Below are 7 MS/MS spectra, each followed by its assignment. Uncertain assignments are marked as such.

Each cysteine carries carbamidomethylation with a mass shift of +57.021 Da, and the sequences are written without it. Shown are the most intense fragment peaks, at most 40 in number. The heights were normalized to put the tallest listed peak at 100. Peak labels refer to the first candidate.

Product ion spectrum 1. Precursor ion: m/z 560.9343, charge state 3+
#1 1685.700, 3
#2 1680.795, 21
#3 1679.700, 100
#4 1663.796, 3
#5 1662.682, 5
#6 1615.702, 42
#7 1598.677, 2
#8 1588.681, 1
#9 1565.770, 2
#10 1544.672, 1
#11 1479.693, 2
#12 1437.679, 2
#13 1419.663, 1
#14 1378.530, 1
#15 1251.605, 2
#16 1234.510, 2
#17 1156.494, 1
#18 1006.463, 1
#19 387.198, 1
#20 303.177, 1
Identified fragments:
mz,ion
387.20,y3
1251.61,y11
1437.68,y12
1565.77,y13
1419.66,y12-H2O
1680.80,precursor
Top candidate: DKWLAPDGLIFPDR + a calcium ion in place of two protons (+37.947 Da) (site open)
Probability correct: 40%
Runners-up: none

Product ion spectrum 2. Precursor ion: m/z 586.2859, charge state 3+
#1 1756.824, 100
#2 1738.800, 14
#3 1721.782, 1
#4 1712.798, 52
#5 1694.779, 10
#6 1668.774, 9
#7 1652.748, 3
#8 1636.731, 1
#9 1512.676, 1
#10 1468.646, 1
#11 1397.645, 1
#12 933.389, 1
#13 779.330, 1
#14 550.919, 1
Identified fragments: no ion series assigned
Top candidate: none found

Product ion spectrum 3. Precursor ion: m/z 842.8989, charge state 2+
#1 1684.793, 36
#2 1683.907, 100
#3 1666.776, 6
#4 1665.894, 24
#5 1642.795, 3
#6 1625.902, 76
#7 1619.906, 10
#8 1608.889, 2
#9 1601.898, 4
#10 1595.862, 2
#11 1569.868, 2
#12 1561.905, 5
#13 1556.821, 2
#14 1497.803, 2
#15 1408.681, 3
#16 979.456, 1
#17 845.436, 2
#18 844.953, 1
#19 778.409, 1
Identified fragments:
mz,ion
979.46,y8
1408.68,y12
1684.79,precursor
Top candidate: EFTTNLTEEEEKSK
Probability correct: 60%
Runners-up: none

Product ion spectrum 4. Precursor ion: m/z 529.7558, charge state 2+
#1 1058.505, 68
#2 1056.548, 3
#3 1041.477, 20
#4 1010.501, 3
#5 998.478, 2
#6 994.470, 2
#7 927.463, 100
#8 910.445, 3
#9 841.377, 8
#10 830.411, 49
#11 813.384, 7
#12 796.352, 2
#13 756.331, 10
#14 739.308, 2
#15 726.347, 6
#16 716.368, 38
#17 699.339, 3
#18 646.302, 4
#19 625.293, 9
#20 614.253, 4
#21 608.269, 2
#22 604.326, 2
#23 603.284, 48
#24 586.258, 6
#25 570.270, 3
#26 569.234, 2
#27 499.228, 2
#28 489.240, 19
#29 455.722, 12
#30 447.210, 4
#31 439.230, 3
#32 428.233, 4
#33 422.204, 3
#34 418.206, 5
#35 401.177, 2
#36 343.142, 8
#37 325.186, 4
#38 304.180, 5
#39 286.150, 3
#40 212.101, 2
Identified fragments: no ion series assigned
Top candidate: no reliable match

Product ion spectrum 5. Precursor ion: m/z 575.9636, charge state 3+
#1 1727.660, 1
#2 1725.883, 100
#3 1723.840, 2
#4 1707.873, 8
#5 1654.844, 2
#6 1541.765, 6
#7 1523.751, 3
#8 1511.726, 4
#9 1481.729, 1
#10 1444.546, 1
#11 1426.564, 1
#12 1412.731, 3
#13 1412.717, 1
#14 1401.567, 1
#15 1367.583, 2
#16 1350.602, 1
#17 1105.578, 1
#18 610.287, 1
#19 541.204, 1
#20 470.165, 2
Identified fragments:
mz,ion
610.29,y10++
1105.58,b9
1725.88,precursor
Top candidate: QHKISLHNFCLNSK
Probability correct: 25%
Runners-up: ALESSIAPIVIFASNR with a calcium ion in place of two protons (+37.947 Da); the site is not settled 25%
More than one sequence is compatible with the scan.

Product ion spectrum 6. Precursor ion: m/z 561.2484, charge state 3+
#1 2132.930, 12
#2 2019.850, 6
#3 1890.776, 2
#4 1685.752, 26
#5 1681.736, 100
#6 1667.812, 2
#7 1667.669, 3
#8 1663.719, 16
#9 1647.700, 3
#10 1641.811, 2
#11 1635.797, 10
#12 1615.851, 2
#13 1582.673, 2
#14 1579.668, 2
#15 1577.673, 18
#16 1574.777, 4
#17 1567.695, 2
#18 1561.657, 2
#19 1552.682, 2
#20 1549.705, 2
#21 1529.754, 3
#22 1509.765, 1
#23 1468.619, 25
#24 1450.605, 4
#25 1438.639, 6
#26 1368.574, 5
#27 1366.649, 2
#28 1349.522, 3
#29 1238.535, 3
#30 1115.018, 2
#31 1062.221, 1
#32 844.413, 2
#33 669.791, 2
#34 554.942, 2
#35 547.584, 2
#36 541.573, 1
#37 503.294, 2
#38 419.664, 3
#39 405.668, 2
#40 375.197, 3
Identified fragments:
mz,ion
844.41,y7
1238.54,y10
1468.62,y12
1567.70,y13
1450.61,y12-H2O
1549.71,y13-H2O
1681.74,precursor
Top candidate: NVTELNEPLSNEER + a calcium ion in place of two protons (+37.947 Da) (site open)
Probability correct: 40%
Runners-up: none

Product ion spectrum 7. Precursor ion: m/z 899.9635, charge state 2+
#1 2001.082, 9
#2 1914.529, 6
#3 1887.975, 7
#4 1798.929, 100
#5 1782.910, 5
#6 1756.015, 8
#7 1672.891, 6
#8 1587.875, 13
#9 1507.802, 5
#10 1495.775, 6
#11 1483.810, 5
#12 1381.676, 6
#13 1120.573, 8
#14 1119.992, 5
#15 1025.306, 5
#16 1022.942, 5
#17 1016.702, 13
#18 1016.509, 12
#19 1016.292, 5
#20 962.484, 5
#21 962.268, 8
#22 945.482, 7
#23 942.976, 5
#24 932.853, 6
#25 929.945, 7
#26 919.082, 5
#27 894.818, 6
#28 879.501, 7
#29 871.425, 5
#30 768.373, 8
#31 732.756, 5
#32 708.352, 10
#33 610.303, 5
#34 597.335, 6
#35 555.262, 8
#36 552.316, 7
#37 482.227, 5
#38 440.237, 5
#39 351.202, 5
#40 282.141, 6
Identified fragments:
mz,ion
440.24,y4
555.26,y5
768.37,y7
708.35,y13++
597.34,b7
Top candidate: VAGGVVNSALYNVDAGHR
Probability correct: 85%
Runners-up: none
Theoretical neutral mass: 1797.9122 Da
Explained intensity: 10%

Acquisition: Taxon: Homo sapiens. The study asks how hypoxia promotes glycolysis beyond HIF-1-driven transcription of glycolytic enzymes. Rate-limiting glycolytic enzymes were immunoprecipitated from Caco-2 intestinal epithelial cells kept in normoxia or hypoxia (1% O2), and their interactomes were analysed by mass spectrometry. The peptides come from proteins digested with trypsin. Measured on Q Exactive. Charge deconvolution was applied to those fragments whose charge was readable.